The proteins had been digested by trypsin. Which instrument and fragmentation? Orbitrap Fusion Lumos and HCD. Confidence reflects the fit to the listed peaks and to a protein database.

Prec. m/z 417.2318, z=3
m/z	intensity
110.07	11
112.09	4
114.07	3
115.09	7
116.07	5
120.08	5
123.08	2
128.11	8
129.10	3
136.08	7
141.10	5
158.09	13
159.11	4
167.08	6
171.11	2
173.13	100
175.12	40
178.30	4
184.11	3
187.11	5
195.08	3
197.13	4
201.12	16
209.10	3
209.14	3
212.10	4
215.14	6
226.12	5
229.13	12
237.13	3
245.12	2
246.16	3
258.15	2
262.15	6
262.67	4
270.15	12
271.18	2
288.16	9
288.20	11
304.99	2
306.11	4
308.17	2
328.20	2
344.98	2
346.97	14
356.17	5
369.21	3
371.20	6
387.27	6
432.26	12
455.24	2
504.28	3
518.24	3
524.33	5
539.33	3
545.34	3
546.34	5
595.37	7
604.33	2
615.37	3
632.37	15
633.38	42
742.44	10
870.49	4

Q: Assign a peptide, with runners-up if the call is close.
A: APNPQFAHVLR
ID confidence: 99%

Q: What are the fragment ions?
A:
m/z 175.12: y1
m/z 158.09: y1-NH3
m/z 288.20: y2
m/z 110.07: imm H
m/z 742.44: y6
m/z 595.37: y5
m/z 387.27: y3
m/z 524.33: y4
m/z 120.08: imm F
m/z 356.17: FAH internal
m/z 141.10: a2
m/z 870.49: y7
m/z 112.09: imm R-NH3
m/z 262.67: y4^2
m/z 455.24: FAHV internal
m/z 271.18: y2-NH3
m/z 308.17: AHV internal

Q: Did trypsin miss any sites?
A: No, none.